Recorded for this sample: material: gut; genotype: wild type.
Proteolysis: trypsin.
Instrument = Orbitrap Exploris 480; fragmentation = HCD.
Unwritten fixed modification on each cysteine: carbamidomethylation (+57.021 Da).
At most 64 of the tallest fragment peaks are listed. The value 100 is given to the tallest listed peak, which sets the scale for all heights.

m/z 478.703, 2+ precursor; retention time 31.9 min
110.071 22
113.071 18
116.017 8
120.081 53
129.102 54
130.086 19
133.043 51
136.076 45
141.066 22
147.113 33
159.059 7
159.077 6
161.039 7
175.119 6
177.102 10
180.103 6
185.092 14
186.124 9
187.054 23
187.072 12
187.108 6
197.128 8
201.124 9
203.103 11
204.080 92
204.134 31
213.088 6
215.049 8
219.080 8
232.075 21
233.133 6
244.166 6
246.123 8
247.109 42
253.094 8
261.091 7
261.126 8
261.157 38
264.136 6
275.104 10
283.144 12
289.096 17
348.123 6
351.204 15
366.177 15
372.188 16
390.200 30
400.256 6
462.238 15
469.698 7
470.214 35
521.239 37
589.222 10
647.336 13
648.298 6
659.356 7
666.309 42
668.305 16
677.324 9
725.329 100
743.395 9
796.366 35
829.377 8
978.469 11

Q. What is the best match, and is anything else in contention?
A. CAGFMEGGK, probability 99%

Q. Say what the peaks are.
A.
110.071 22 n/a
113.071 18 n/a
116.017 8 n/a
120.081 53 imm(F)
129.102 54 y1-H2O
130.086 19 y1-NH3
133.043 51 a1
136.076 45 n/a
141.066 22 n/a
147.113 33 y1
159.059 7 n/a
159.077 6 int EG-CO
161.039 7 n/a
175.119 6 n/a
177.102 10 n/a
180.103 6 n/a
185.092 14 n/a
186.124 9 y2-H2O
187.054 23 n/a
187.072 12 int EG
187.108 6 y2-NH3
197.128 8 n/a
201.124 9 n/a
203.103 11 n/a
204.080 92 a2
204.134 31 y2
213.088 6 n/a
215.049 8 n/a
219.080 8 n/a
232.075 21 b2
233.133 6 n/a
244.166 6 n/a
246.123 8 n/a
247.109 42 n/a
253.094 8 n/a
261.091 7 int ME
261.126 8 y5(2+)
261.157 38 y3
264.136 6 n/a
275.104 10 n/a
283.144 12 n/a
289.096 17 b3
348.123 6 n/a
351.204 15 n/a
366.177 15 n/a
372.188 16 y4-H2O
390.200 30 y4
400.256 6 n/a
462.238 15 n/a
469.698 7 p-H2O(2+)
470.214 35 n/a
521.239 37 y5
589.222 10 n/a
647.336 13 n/a
648.298 6 n/a
659.356 7 n/a
666.309 42 n/a
668.305 16 y6
677.324 9 n/a
725.329 100 y7
743.395 9 n/a
796.366 35 y8
829.377 8 n/a
978.469 11 n/a